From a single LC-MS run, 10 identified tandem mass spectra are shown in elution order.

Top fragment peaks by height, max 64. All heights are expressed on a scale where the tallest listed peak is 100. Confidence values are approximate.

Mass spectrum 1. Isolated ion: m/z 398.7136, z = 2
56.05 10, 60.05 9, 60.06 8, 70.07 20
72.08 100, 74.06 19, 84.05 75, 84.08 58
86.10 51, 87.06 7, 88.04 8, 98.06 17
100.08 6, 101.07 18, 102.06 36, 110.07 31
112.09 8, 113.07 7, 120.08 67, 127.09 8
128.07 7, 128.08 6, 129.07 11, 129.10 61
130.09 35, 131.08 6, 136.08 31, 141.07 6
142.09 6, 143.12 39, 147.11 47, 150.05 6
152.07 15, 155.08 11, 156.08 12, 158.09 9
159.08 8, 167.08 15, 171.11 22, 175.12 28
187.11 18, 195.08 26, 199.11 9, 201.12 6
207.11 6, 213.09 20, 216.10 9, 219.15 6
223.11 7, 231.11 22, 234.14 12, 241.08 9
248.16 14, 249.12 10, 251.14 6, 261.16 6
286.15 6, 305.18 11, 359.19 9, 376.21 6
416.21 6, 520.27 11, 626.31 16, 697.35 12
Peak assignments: 147.11 is y1 | 248.16 is y2 | 626.31 is y5 | 697.35 is y6 | 171.11 is b2 | 129.10 is y1-H2O | 130.09 is y1-NH3 | 359.19 is y3-NH3 | 143.12 is a2 | 60.05 is imm. S | 72.08 is imm. V | 74.06 is imm. T | 84.05 is imm. Q-NH3 | 84.08 is imm. K-NH3 | 101.07 is imm. Q | 136.08 is imm. Y
Candidate sequences:
1) VASYQTK | very likely, 90%

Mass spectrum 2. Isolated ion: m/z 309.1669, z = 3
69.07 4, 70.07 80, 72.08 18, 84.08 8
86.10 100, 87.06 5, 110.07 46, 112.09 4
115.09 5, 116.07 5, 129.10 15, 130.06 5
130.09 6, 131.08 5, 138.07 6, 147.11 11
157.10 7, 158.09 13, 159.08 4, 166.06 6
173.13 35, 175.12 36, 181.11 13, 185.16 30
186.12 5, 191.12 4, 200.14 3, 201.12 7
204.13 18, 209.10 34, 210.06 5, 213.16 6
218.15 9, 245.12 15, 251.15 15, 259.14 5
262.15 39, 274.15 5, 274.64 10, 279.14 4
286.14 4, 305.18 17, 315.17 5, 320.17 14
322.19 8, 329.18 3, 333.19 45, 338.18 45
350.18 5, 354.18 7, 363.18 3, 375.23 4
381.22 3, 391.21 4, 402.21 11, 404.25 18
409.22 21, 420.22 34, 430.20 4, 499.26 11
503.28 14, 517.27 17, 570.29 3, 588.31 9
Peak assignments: 175.12 is y1 | 262.15 is y2 | 333.19 is y3 | 420.22 is y4 | 517.27 is y5 | 259.14 is y5 2+ | 588.31 is y6 | 363.18 is y7 2+ | 201.12 is b2 | 338.18 is b3 | 409.22 is b4 | 158.09 is y1-NH3 | 245.12 is y2-NH3 | 315.17 is y3-H2O | 402.21 is y4-H2O | 499.26 is y5-H2O | 354.18 is y7-H2O 2+ | 320.17 is b3-H2O | 391.21 is b4-H2O | 173.13 is a2 | 381.22 is a4 | 131.08 is int SA-CO | 159.08 is int SA | 181.11 is int HA-CO | 209.10 is int HA | 251.15 is int LH | 322.19 is int LHA | 70.07 is imm. P | 86.10 is imm. L/I | 110.07 is imm. H | 112.09 is imm. R-NH3
Candidate sequences:
1) SLHAPSASR | near certain, 99%

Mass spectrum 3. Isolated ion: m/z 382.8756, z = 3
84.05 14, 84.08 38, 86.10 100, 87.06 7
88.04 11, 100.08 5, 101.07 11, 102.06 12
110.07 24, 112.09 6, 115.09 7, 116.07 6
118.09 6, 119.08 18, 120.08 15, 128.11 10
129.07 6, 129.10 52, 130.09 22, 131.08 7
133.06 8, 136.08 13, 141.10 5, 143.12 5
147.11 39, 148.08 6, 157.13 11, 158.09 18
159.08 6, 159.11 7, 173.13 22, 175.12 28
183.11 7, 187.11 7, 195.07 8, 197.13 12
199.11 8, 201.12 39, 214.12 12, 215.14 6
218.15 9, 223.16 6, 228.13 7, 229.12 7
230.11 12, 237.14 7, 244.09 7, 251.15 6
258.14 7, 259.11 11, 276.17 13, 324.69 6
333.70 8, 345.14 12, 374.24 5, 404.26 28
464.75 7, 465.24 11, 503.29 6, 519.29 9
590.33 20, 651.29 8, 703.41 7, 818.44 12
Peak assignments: 147.11 is y1 | 404.26 is y3 | 519.29 is y4 | 590.33 is y5 | 703.41 is y6 | 818.44 is y7 | 201.12 is b2 | 129.10 is y1-H2O | 130.09 is y1-NH3 | 464.75 is y8-H2O 2+ | 465.24 is y8-NH3 2+ | 183.11 is b2-H2O | 173.13 is a2 | 345.14 is int TQD | 84.05 is imm. Q-NH3 | 84.08 is imm. K-NH3 | 86.10 is imm. L/I | 88.04 is imm. D | 101.07 is imm. Q | 112.09 is imm. R-NH3
Candidate sequences:
1) VTQDIADTRK | near certain, 99%

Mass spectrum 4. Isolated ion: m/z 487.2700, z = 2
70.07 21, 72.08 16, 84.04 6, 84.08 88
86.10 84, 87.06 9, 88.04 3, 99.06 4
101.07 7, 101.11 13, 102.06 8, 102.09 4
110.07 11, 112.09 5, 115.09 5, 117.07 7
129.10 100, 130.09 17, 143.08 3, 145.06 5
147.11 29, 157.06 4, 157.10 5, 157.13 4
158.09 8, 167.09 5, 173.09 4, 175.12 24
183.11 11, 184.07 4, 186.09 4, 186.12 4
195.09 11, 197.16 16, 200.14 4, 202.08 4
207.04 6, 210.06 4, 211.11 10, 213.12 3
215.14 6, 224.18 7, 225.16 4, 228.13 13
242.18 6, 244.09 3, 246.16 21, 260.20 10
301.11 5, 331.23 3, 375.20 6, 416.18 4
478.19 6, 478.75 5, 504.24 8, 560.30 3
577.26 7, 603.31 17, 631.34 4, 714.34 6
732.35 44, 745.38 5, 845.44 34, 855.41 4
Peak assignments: 175.12 is y1 | 246.16 is y2 | 375.20 is y3 | 504.24 is y4 | 603.31 is y5 | 732.35 is y6 | 845.44 is y7 | 242.18 is b2 | 158.09 is y1-NH3 | 714.34 is y6-H2O | 224.18 is b2-H2O | 225.16 is b2-NH3 | 101.11 is a1 | 478.75 is parent-NH3 2+ | 72.08 is imm. V | 84.04 is imm. E-H2O | 84.08 is imm. K-NH3 | 86.10 is imm. L/I | 102.06 is imm. E | 112.09 is imm. R-NH3
Candidate sequences:
1) KLEVEEAR | near certain, 99%

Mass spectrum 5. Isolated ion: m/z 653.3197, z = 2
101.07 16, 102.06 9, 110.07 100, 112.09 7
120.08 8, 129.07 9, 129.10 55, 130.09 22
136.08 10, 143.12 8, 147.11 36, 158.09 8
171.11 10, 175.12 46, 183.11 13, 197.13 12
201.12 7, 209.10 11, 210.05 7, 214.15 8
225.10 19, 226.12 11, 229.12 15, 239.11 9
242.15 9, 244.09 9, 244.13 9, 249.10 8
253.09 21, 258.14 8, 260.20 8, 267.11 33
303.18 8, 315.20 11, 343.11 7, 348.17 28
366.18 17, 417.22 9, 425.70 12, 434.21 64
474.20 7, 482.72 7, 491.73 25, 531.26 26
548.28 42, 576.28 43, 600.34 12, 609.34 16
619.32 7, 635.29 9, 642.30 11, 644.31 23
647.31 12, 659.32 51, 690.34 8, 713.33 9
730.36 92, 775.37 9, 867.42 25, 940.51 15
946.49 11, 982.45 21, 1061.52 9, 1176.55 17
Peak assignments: 175.12 is y1 | 303.18 is y2 | 417.22 is y3 | 531.26 is y4 | 659.32 is y5 | 730.36 is y6 | 867.42 is y7 | 434.21 is y7 2+ | 982.45 is y8 | 491.73 is y8 2+ | 576.28 is b5 | 647.31 is b6 | 775.37 is b7 | 158.09 is y1-NH3 | 642.30 is y5-NH3 | 713.33 is y6-NH3 | 425.70 is y7-NH3 2+ | 482.72 is y8-H2O 2+ | 183.11 is a2 | 548.28 is a5 | 619.32 is a6 | 644.31 is parent-H2O 2+ | 201.12 is int ID-CO | 209.10 is int HA | 225.10 is int DH-CO | 229.12 is int ID | 253.09 is int DH | 366.18 is int IDH | 101.07 is imm. Q | 110.07 is imm. H | 112.09 is imm. R-NH3
Candidate sequences:
1) [-17.0265]-QVIDHAQNNQR | near certain, 99%

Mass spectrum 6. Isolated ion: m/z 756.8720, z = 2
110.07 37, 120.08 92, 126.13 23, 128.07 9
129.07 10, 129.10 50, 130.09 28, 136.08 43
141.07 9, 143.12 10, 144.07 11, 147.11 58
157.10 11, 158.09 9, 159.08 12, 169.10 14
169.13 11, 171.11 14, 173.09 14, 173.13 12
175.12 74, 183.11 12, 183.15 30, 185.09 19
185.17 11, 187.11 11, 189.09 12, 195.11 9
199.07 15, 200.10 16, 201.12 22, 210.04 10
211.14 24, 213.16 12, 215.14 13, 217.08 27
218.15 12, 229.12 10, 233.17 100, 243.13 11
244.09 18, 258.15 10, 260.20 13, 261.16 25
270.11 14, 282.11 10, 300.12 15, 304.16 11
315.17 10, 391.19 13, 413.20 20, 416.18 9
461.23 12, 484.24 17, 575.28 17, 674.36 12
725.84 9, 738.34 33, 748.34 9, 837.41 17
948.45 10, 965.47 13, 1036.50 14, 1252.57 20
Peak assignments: 147.11 is y1 | 218.15 is y2 | 461.23 is y4 | 575.28 is y5 | 738.34 is y6 | 837.41 is y7 | 965.47 is y8 | 1036.50 is y9 | 1252.57 is y11 | 261.16 is b2 | 129.10 is y1-H2O | 130.09 is y1-NH3 | 201.12 is y2-NH3 | 948.45 is y8-NH3 | 233.17 is a2 | 173.09 is int TA | 189.09 is int DT-CO | 199.07 is int DT-H2O | 200.10 is int AQ | 217.08 is int DT | 229.12 is int ID | 244.09 is int NE | 391.19 is int QVY | 416.18 is int DTAQ | 120.08 is imm. F | 136.08 is imm. Y
Candidate sequences:
1) FIDTAQVYNNEAK | near certain, 99%

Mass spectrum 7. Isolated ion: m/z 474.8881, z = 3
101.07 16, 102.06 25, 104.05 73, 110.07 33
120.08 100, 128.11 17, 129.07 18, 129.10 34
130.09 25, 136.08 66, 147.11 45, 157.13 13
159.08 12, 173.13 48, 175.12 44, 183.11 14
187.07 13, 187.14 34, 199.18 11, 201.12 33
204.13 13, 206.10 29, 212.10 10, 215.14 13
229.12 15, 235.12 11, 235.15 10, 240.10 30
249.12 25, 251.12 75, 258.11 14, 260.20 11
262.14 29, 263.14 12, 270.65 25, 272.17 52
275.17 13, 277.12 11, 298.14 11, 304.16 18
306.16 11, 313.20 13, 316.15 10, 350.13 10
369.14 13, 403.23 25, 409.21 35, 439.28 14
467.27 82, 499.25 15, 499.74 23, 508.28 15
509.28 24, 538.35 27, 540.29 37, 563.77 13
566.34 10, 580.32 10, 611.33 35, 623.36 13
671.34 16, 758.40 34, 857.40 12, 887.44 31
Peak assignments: 175.12 is y1 | 304.16 is y2 | 403.23 is y3 | 540.29 is y4 | 270.65 is y4 2+ | 611.33 is y5 | 306.16 is y5 2+ | 758.40 is y6 | 887.44 is y7 | 499.25 is y8-H2O 2+ | 499.74 is y8-NH3 2+ | 563.77 is y9-H2O 2+ | 251.12 is a2 | 101.07 is imm. Q | 102.06 is imm. E | 104.05 is imm. M | 110.07 is imm. H | 120.08 is imm. F
Candidate sequences:
1) MFEQEFAHVER | near certain, 99%

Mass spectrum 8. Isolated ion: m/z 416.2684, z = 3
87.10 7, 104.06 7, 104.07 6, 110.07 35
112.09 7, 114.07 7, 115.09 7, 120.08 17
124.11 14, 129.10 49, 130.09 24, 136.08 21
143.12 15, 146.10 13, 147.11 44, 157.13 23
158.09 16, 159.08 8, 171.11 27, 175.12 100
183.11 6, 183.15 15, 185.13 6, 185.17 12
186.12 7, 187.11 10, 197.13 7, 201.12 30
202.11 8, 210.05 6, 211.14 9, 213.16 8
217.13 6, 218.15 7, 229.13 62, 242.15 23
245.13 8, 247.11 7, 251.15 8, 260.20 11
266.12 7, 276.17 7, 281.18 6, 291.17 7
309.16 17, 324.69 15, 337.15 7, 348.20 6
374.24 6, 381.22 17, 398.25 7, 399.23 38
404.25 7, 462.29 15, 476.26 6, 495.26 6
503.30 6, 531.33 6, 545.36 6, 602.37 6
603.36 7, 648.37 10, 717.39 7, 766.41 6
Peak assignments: 147.11 is y1 | 260.20 is y2 | 545.36 is y5 | 462.29 is y8 2+ | 211.14 is b2 | 129.10 is y1-H2O | 130.09 is y1-NH3 | 183.15 is a2 | 110.07 is imm. H
Candidate sequences:
1) IPLHQIALTIK | near certain, 99%

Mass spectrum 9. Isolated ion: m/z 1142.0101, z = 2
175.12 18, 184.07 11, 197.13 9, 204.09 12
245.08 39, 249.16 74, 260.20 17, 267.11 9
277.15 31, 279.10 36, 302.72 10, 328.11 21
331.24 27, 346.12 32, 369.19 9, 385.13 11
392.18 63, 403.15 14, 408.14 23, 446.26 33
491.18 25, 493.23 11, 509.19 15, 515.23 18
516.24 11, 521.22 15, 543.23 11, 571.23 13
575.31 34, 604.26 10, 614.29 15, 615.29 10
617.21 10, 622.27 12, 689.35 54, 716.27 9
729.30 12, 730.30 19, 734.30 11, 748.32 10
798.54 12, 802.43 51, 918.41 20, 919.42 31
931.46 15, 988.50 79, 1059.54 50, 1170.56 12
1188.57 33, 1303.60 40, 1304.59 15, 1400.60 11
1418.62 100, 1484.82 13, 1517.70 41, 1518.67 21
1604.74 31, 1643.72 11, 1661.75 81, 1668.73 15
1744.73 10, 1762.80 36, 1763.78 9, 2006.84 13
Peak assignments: 260.20 is y2 | 331.24 is y3 | 446.26 is y4 | 575.31 is y5 | 689.35 is y6 | 802.43 is y7 | 931.46 is y8 | 988.50 is y9 | 1059.54 is y10 | 1188.57 is y11 | 1303.60 is y12 | 1418.62 is y13 | 1517.70 is y14 | 1604.74 is y15 | 1661.75 is y16 | 1762.80 is y17 | 2006.84 is y19 | 277.15 is b2 | 392.18 is b3 | 521.22 is b4 | 622.27 is b5 | 1170.56 is y11-H2O | 1400.60 is y13-H2O | 1643.72 is y16-H2O | 604.26 is b5-H2O | 748.32 is b7-H2O | 249.16 is a2 | 493.23 is a4 | 245.08 is int DE | 279.10 is int YD | 328.11 is int DET-H2O | 346.12 is int DET | 403.15 is int DETG | 408.14 is int YDE | 509.19 is int YDET
Candidate sequences:
1) IYDETGSVDDEAGELNEDALK | near certain, 99%

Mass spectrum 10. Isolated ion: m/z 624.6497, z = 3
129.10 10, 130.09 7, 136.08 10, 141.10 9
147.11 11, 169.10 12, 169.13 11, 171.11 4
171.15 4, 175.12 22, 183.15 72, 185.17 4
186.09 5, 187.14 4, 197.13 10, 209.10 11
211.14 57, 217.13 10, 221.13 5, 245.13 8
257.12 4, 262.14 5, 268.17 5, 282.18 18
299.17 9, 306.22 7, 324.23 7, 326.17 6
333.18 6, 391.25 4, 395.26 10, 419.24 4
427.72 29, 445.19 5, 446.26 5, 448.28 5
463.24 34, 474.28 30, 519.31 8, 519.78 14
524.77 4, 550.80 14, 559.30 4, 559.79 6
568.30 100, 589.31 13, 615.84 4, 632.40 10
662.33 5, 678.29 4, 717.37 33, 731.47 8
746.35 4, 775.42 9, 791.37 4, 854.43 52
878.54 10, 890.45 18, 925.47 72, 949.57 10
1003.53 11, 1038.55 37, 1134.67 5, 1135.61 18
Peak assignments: 147.11 is y1 | 678.29 is y5 | 791.37 is y6 | 746.35 is y12 2+ | 169.10 is b2 | 268.17 is b3 | 129.10 is y1-H2O | 130.09 is y1-NH3 | 141.10 is a2
Candidate sequences:
1) APVLTFLDSHIEC[+57.0215]NQK | very likely, 90%
Likely co-fragmented peptide: IGQAFVIATSLK/2 at m/z 624.37, with 171.11 is b2 | 299.17 is b3 | 448.28 is y4 | 519.31 is y5 | 632.40 is y6 | 731.47 is y7 | 878.54 is y8 | 949.57 is y9

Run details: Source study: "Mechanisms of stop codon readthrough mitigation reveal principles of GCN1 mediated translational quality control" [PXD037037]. The study's record names Caenorhabditis elegans and Homo sapiens. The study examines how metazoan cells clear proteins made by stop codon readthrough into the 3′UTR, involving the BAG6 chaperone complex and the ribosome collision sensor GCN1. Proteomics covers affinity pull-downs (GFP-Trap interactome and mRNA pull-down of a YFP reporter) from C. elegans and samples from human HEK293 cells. Proteins were proteolysed with trypsin. How were the spectra acquired? On Q Exactive HF, using HCD.